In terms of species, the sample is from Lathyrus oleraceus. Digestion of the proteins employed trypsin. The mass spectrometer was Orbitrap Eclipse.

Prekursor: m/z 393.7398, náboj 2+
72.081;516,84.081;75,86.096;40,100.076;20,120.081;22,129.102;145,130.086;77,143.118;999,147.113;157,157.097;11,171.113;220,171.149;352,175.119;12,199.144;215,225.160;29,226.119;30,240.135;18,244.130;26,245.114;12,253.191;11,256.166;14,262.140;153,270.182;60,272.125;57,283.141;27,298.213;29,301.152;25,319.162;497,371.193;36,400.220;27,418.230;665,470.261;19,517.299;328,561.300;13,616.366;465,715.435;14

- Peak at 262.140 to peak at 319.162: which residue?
  Taking the difference yields 57.022, in agreement with glycine (G), residue mass 57.021.

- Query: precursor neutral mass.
  785.465 Da, which is the difference m/z − 1.00728 multiplied by 2.

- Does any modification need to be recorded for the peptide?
  Negative.

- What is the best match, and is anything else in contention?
  AVVVVGDK
Estimated confidence: 99%

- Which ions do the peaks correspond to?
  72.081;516 imm. V,84.081;75 imm. K-17,86.096;40 ?,100.076;20 ?,120.081;22 ?,129.102;145 y1-18,130.086;77 y1-17,143.118;999 a2,147.113;157 y1,157.097;11 VG internal,171.113;220 b2,171.149;352 VV-28 internal,175.119;12 ?,199.144;215 VV internal,225.160;29 ?,226.119;30 ?,240.135;18 ?,244.130;26 y2-18,245.114;12 y2-17,253.191;11 ?,256.166;14 VVG internal,262.140;153 y2,270.182;60 b3,272.125;57 VGD internal,283.141;27 ?,298.213;29 VVV internal,301.152;25 y3-18,319.162;497 y3,371.193;36 VVGD internal,400.220;27 y4-18,418.230;665 y4,470.261;19 ?,517.299;328 y5,561.300;13 ?,616.366;465 y6,715.435;14 y7

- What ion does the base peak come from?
  mz=143.118; ion=a2; description=the first 2 residues (AV), charge 1+, minus CO